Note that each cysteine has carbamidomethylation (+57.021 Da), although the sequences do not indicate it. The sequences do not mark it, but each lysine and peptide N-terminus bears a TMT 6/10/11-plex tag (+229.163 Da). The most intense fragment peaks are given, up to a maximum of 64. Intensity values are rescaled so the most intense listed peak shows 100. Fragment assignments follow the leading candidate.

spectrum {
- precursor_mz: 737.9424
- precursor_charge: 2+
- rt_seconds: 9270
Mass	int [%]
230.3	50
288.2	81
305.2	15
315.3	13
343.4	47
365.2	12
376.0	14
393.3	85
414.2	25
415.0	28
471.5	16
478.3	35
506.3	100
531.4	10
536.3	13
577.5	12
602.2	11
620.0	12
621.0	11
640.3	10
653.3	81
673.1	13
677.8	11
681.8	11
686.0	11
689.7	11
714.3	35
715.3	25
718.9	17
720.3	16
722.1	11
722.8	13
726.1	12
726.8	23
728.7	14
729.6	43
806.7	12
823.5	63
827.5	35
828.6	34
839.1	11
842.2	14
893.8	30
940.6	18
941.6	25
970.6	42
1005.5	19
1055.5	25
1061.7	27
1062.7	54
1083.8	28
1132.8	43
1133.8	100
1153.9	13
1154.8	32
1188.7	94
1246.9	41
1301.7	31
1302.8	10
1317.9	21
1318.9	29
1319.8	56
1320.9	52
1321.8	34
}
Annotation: b1 (343.4), y10 (1132.8), b6 (827.5), b5 (714.3), y9 (1061.7), b2 (414.2), b7 (940.6), b3 (471.5), y2-17 (305.2), a1 (315.3), b9 (1153.9), y9^2 (531.4)
Candidates, best first:
1) LAGGWILNVFR | highly likely
Chemical formula: C68[13C]4H112N17[15N]O15
Precursor mass error: +2.9 ppm
Bonds covered: 7 of 10
Source protein: CoA-binding domain protein (PAPYR_3934, A0ABQ8UM43)
Protein positions: 67-77
Precursor neutral mass: 1473.870 Da
Stretches of unproven order: G4-W5, N8-V9, F10-R11

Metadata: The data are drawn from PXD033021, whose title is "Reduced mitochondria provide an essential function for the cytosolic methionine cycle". The sample material stems from Paratrimastix pyriformis. Recorded for this sample: material: cells; tmt channels: differential centrifugation subcellular fractions (LOPIT). The protein sample was treated with trypsin for digestion. Spectra were recorded on Orbitrap Fusion using CID fragmentation. Fragments were measured at unit resolution, so match them within 0.5 m/z.